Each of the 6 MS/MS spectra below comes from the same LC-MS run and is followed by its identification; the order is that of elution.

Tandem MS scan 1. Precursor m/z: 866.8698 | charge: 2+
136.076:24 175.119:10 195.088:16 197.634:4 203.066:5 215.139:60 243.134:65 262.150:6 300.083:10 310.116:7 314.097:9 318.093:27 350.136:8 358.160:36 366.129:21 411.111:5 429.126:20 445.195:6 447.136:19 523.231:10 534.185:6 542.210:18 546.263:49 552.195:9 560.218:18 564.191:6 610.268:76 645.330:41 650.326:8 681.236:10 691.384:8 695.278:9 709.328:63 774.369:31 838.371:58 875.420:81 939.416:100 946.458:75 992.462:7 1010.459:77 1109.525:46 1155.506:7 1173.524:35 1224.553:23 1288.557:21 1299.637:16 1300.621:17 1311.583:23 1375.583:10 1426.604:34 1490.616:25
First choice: IEDSDYATEVSNM[Oxidation]SR - firm
Matched intensity: 87%
Fragment annotation:
136.076 24 immonium Y
175.119 10 y1
195.088 16 n/a
197.634 4 n/a
203.066 5 internal DS
215.139 60 a2
243.134 65 b2
262.150 6 y2
300.083 10 internal DSD-H2O
310.116 7 n/a
314.097 9 n/a
318.093 27 internal DSD
350.136 8 internal DYA
358.160 36 b3
366.129 21 internal SDY
411.111 5 n/a
429.126 20 n/a
445.195 6 b4
447.136 19 internal EDSD
523.231 10 y4
534.185 6 n/a
542.210 18 b5-H2O
546.263 49 y5-CH4SO
552.195 9 n/a
560.218 18 b5
564.191 6 n/a
610.268 76 y5
645.330 41 y6-CH4SO
650.326 8 n/a
681.236 10 n/a
691.384 8 n/a
695.278 9 n/a
709.328 63 y6
774.369 31 n/a
838.371 58 y7
875.420 81 y8-CH4SO
939.416 100 y8
946.458 75 y9-CH4SO
992.462 7 y9-H2O
1010.459 77 y9
1109.525 46 y10-CH4SO
1155.506 7 y10-H2O
1173.524 35 y10
1224.553 23 y11-CH4SO
1288.557 21 y11
1299.637 16 n/a
1300.621 17 n/a
1311.583 23 y12-CH4SO
1375.583 10 y12
1426.604 34 y13-CH4SO
1490.616 25 y13

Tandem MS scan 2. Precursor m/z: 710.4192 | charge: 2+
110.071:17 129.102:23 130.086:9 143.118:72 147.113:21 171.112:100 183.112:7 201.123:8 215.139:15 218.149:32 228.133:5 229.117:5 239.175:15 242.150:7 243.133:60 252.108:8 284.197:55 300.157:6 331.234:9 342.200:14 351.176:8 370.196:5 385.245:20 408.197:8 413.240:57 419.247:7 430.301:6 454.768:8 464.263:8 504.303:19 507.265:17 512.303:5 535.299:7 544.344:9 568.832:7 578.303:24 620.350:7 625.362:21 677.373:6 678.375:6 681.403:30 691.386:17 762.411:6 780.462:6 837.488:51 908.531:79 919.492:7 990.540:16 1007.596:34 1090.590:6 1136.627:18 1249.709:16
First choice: AVLEVAGVHNVLAK - firm
Matched intensity: 87%
Fragment annotation:
110.071 17 immonium H
129.102 23 y1-H2O
130.086 9 y1-NH3
143.118 72 a2
147.113 21 y1
171.112 100 b2
183.112 7 n/a
201.123 8 y2-NH3
215.139 15 internal LE-CO
218.149 32 y2
228.133 5 internal VAG
229.117 5 internal EV
239.175 15 n/a
242.150 7 n/a
243.133 60 internal LE
252.108 8 internal HN
284.197 55 b3
300.157 6 internal EVA
331.234 9 y3
342.200 14 internal VLE
351.176 8 internal VHN
370.196 5 n/a
385.245 20 a4
408.197 8 internal GVHN
413.240 57 b4
419.247 7 y8++
430.301 6 y4
454.768 8 y9++
464.263 8 internal HNVL
504.303 19 y10++
507.265 17 n/a
512.303 5 b5
535.299 7 n/a
544.344 9 y5
568.832 7 y11++
578.303 24 n/a
620.350 7 n/a
625.362 21 y12++
677.373 6 n/a
678.375 6 n/a
681.403 30 y6
691.386 17 n/a
762.411 6 n/a
780.462 6 y7
837.488 51 y8
908.531 79 y9
919.492 7 n/a
990.540 16 b10
1007.596 34 y10
1090.590 6 n/a
1136.627 18 y11
1249.709 16 y12

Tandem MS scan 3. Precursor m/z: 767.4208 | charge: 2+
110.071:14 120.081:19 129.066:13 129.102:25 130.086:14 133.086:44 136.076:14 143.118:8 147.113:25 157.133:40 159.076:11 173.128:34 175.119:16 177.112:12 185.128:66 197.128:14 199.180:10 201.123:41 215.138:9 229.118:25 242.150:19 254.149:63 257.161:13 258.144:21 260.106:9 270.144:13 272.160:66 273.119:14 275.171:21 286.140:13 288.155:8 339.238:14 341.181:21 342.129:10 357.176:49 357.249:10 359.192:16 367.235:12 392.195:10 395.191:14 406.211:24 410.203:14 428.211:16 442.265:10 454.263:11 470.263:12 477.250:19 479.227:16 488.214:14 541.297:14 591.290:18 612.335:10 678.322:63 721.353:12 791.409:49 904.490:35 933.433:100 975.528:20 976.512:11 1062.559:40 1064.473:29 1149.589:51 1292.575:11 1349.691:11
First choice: LASLSSALLSNAMQK - firm
Matched intensity: 59%
Fragment annotation:
110.071 14 n/a
120.081 19 n/a
129.066 13 n/a
129.102 25 y1-H2O
130.086 14 y1-NH3
133.086 44 n/a
136.076 14 n/a
143.118 8 n/a
147.113 25 y1
157.133 40 a2
159.076 11 internal AS
173.128 34 internal SL-CO
175.119 16 n/a
177.112 12 n/a
185.128 66 b2
197.128 14 n/a
199.180 10 n/a
201.123 41 internal SL
215.138 9 n/a
229.118 25 n/a
242.150 19 n/a
254.149 63 b3-H2O
257.161 13 y2-H2O
258.144 21 y2-NH3
260.106 9 internal MQ
270.144 13 internal SLS-H2O
272.160 66 b3
273.119 14 internal SNA
275.171 21 y2
286.140 13 n/a
288.155 8 internal SLS
339.238 14 n/a
341.181 21 n/a
342.129 10 n/a
357.176 49 n/a
357.249 10 n/a
359.192 16 internal ASLS
367.235 12 b4-H2O
392.195 10 n/a
395.191 14 n/a
406.211 24 y3
410.203 14 n/a
428.211 16 n/a
442.265 10 n/a
454.263 11 b5-H2O
470.263 12 n/a
477.250 19 y4
479.227 16 n/a
488.214 14 n/a
541.297 14 b6-H2O
591.290 18 y5
612.335 10 b7-H2O
678.322 63 y6
721.353 12 n/a
791.409 49 y7
904.490 35 y8
933.433 100 n/a
975.528 20 y9
976.512 11 n/a
1062.559 40 y10
1064.473 29 n/a
1149.589 51 y11
1292.575 11 n/a
1349.691 11 n/a

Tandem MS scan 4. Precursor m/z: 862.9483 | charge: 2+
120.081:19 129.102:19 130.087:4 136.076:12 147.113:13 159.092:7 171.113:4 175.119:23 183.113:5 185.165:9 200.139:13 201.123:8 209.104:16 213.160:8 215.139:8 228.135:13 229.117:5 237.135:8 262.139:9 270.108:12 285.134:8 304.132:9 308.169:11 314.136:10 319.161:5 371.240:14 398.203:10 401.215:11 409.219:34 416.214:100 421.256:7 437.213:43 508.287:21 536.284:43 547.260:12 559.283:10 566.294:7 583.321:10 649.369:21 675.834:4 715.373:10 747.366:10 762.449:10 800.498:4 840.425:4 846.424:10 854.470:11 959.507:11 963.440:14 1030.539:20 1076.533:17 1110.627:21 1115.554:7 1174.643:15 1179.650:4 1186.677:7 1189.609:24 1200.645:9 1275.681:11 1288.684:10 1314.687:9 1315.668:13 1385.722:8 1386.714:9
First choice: LDAHVLITDLSMPGDK - firm
Matched intensity: 58%
Fragment annotation:
120.081 19 n/a
129.102 19 y1-H2O
130.087 4 y1-NH3
136.076 12 n/a
147.113 13 y1
159.092 7 n/a
171.113 4 n/a
175.119 23 n/a
183.113 5 n/a
185.165 9 internal VL-CO
200.139 13 n/a
201.123 8 a2
209.104 16 internal AH
213.160 8 internal VL
215.139 8 internal IT
228.135 13 n/a
229.117 5 b2
237.135 8 internal HV
262.139 9 y2
270.108 12 internal PGD
285.134 8 n/a
304.132 9 n/a
308.169 11 internal AHV
314.136 10 n/a
319.161 5 y3
371.240 14 n/a
398.203 10 y4-H2O
401.215 11 n/a
409.219 34 a4
416.214 100 y4
421.256 7 internal AHVL
437.213 43 b4
508.287 21 a5
536.284 43 b5
547.260 12 y5
559.283 10 n/a
566.294 7 n/a
583.321 10 n/a
649.369 21 b6
675.834 4 n/a
715.373 10 n/a
747.366 10 y7
762.449 10 b7
800.498 4 n/a
840.425 4 n/a
846.424 10 n/a
854.470 11 n/a
959.507 11 n/a
963.440 14 y9
1030.539 20 n/a
1076.533 17 y10
1110.627 21 n/a
1115.554 7 n/a
1174.643 15 n/a
1179.650 4 n/a
1186.677 7 n/a
1189.609 24 y11
1200.645 9 n/a
1275.681 11 n/a
1288.684 10 y12
1314.687 9 n/a
1315.668 13 n/a
1385.722 8 n/a
1386.714 9 n/a

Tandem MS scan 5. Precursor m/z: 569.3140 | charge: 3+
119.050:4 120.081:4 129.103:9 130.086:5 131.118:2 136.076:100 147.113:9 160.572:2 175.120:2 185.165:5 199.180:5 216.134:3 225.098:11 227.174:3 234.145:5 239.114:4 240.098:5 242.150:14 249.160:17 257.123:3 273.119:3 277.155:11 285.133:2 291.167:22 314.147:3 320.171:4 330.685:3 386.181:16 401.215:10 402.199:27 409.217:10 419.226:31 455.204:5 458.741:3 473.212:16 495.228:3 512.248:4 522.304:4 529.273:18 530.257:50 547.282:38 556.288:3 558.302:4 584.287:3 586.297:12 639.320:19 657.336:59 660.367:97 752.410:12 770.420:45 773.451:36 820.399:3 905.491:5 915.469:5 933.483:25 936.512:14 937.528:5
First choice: TFHSLALYIIQQGSK - firm
Matched intensity: 93%
Fragment annotation:
119.050 4 n/a
120.081 4 immonium F
129.103 9 y1-H2O
130.086 5 y1-NH3
131.118 2 n/a
136.076 100 immonium Y
147.113 9 y1
160.572 2 n/a
175.120 2 n/a
185.165 5 n/a
199.180 5 internal II-CO
216.134 3 y2-H2O
225.098 11 internal HS
227.174 3 internal II
234.145 5 y2
239.114 4 n/a
240.098 5 n/a
242.150 14 internal IQ
249.160 17 internal LY-CO
257.123 3 internal QQ
273.119 3 internal QGS
277.155 11 internal LY
285.133 2 internal FH
291.167 22 y3
314.147 3 internal QQG
320.171 4 n/a
330.685 3 y6++
386.181 16 b3
401.215 10 y4-H2O
402.199 27 y4-NH3
409.217 10 internal HSLA
419.226 31 y4
455.204 5 b4-H2O
458.741 3 n/a
473.212 16 b4
495.228 3 n/a
512.248 4 n/a
522.304 4 n/a
529.273 18 y5-H2O
530.257 50 y5-NH3
547.282 38 y5
556.288 3 n/a
558.302 4 a5
584.287 3 n/a
586.297 12 b5
639.320 19 b6-H2O
657.336 59 b6
660.367 97 y6
752.410 12 b7-H2O
770.420 45 b7
773.451 36 y7
820.399 3 n/a
905.491 5 a8
915.469 5 b8-H2O
933.483 25 b8
936.512 14 y8
937.528 5 n/a

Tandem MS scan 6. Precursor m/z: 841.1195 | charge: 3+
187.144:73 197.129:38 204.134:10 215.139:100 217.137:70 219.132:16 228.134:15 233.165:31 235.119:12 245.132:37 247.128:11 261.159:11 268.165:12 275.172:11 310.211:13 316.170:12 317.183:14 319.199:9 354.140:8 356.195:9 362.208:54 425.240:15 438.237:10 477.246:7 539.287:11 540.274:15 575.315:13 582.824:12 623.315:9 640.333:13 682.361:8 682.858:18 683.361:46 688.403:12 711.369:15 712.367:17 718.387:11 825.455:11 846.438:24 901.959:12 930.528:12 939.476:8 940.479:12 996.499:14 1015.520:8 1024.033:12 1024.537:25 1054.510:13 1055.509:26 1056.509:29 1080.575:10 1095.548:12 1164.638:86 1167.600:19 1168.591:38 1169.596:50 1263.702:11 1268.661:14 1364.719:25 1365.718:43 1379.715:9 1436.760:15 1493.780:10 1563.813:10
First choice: TLFIGGLQGAANDVPHEIIQQATK - good
Matched intensity: 43%
Fragment annotation:
187.144 73 a2
197.129 38 b2-H2O
204.134 10 n/a
215.139 100 b2
217.137 70 n/a
219.132 16 n/a
228.134 15 internal IGG
233.165 31 n/a
235.119 12 n/a
245.132 37 n/a
247.128 11 n/a
261.159 11 n/a
268.165 12 n/a
275.172 11 n/a
310.211 13 n/a
316.170 12 n/a
317.183 14 n/a
319.199 9 y3
354.140 8 n/a
356.195 9 internal GGLQ
362.208 54 b3
425.240 15 n/a
438.237 10 n/a
477.246 7 internal PHEI
539.287 11 n/a
540.274 15 n/a
575.315 13 y5
582.824 12 y10++
623.315 9 n/a
640.333 13 n/a
682.361 8 n/a
682.858 18 n/a
683.361 46 n/a
688.403 12 y6
711.369 15 n/a
712.367 17 n/a
718.387 11 internal PHEIIQ
825.455 11 n/a
846.438 24 y16++
901.959 12 y17-NH3++
930.528 12 y8
939.476 8 n/a
940.479 12 n/a
996.499 14 n/a
1015.520 8 y20-NH3++
1024.033 12 y20++
1024.537 25 y20++ 13C
1054.510 13 n/a
1055.509 26 n/a
1056.509 29 n/a
1080.575 10 y21++
1095.548 12 n/a
1164.638 86 y10
1167.600 19 n/a
1168.591 38 n/a
1169.596 50 n/a
1263.702 11 y11
1268.661 14 n/a
1364.719 25 n/a
1365.718 43 n/a
1379.715 9 n/a
1436.760 15 b15-H2O
1493.780 10 n/a
1563.813 10 y14

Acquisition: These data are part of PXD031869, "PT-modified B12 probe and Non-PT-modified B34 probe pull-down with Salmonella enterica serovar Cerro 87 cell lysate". The sample originates from Salmonella enterica subsp. enterica serovar Cerro. Streptavidin bead pull-down with biotinylated DNA probes, SDS-PAGE, in-gel trypsin digestion, Strata X desalting, nano-LC C18 (44 min gradient), Q Exactive HCD MS/MS, Mascot search. Recorded for this sample: strain: Cerro 87; material: cell lysate pull-down; medium: LB; treatment: PT-modified DNA probe B12 pull-down. Peptides were generated by digestion with trypsin. Analysis was carried out on Q Exactive.